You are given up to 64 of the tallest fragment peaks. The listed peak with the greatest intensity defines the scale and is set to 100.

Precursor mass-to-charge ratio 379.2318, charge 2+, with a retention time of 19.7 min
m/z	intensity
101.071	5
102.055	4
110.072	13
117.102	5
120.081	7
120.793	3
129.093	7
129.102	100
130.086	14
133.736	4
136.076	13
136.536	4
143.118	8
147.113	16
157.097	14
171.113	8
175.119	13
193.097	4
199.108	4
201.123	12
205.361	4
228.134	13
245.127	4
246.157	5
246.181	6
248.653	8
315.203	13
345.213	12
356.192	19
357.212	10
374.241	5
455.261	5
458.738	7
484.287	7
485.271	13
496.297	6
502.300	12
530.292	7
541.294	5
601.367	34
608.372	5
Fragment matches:
| m/z | ion |
|---|---|
| 129.102 | a2 |
| 601.367 | y5 |
| 356.192 | VQQ internal |
| 147.113 | y1 |
| 130.086 | y1-NH3 |
| 157.097 | b2 |
| 228.134 | VQ internal |
| 485.271 | y4-NH3 |
| 502.300 | y4 |
| 357.212 | y3-NH3 |
| 484.287 | y4-H2O |
| 246.181 | y2 |
| 374.241 | y3 |
| 101.071 | imm Q |
| 455.261 | VVQQ internal |
Proposed sequence: GVVQQVK (99%)
Elemental formula: C33H60N10O10
Precursor error: -0.4 ppm
Share of listed intensity explained: 59%
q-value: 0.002
Species: Homo sapiens
Order not fixed by the main ion series: G1-V2

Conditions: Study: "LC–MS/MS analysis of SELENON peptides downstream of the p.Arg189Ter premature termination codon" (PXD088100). Sampled organism(s): Homo sapiens. Conditions of this sample: strain: HEK293; material: cultured cells; genotype: expressing wild-type SELENON (FLAG-tagged); treatment: sodium selenite; dose: 1 µM; extract: whole-cell lysate, gel-separated. The proteins underwent trypsin digestion. Spectra were acquired by HCD fragmentation; the instrument was Q Exactive.